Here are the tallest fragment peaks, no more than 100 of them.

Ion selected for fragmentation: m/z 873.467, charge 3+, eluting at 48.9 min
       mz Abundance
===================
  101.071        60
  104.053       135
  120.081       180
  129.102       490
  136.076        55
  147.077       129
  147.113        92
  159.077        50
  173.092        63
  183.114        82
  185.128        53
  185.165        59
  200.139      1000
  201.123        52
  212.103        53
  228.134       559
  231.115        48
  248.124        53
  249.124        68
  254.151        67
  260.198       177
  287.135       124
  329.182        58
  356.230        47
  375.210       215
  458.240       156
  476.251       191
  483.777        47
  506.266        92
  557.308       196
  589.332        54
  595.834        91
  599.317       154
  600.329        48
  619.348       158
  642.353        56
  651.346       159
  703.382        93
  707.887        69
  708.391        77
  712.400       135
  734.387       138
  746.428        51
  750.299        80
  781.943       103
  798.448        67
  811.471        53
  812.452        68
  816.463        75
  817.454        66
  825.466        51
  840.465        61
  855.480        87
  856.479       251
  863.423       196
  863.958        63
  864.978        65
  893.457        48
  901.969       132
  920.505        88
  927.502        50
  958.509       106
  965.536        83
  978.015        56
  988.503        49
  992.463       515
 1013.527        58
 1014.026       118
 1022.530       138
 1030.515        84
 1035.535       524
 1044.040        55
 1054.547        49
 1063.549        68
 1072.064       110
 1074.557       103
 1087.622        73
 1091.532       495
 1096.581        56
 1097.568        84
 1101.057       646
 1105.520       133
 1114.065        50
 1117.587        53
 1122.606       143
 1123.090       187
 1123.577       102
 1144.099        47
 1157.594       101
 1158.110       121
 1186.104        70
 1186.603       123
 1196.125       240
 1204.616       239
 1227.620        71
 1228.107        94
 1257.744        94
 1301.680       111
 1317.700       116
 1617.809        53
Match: NIFTVQIGKDGQLLVEEDLMDLK (prob. 99%)
Modified residues: none
Calculated mass: 2617.3673 Da
Matched intensity: 58%
Protein: Biopolymer transport protein ExbD/TolR (Celly_1828, F0RC17)
Taxon: Cellulophaga lytica
Observed mass: 2617.379 Da
Residues whose order the peaks leave open: N1-I2, G8-K9, D10-Q12, M20-D21
Fragment assignments: {"101.071": "imm(Q)", "104.053": "imm(M)", "120.081": "imm(F)", "129.102": "y1-H2O", "147.113": "y1", "183.114": "int TV-H2O", "200.139": "a2", "201.123": "int TV", "228.134": "b2", "231.115": "int FT-H2O", "249.124": "int FT", "260.198": "y2", "329.182": "int TVQ", "458.240": "b4-H2O", "476.251": "b4", "506.266": "y4", "557.308": "b5-H2O", "619.348": "y5", "651.346": "b12^2", "703.382": "b6", "707.887": "b13^2", "708.391": "b13^2 M+1", "734.387": "y6", "798.448": "b7-H2O", "816.463": "b7", "855.480": "b8-H2O", "863.423": "y7", "893.457": "y16-NH3^2", "901.969": "y16^2", "958.509": "y17^2", "992.463": "y8", "1013.527": "y18-H2O^2", "1014.026": "y18-NH3^2", "1022.530": "y18^2", "1063.549": "y19-NH3^2", "1072.064": "y19^2", "1091.532": "y9", "1114.065": "b20-NH3^2", "1122.606": "y20^2", "1186.603": "y10-H2O", "1196.125": "y21^2", "1204.616": "y10", "1227.620": "b22-H2O^2", "1301.680": "b12", "1317.700": "y11", "1617.809": "y14"}

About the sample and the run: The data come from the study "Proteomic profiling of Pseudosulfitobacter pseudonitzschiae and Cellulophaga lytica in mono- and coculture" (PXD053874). Species listed for the study: Cellulophaga lytica and Pseudosulfitobacter pseudonitzschiae. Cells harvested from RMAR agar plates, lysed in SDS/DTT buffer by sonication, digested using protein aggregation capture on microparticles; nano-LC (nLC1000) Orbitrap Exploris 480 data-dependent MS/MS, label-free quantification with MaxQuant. Recorded for this sample: material: cells from agar colonies; medium: RMAR agar (1.2% agar). Protease: trypsin. Note that the data were acquired on Orbitrap Exploris 480 with HCD fragmentation.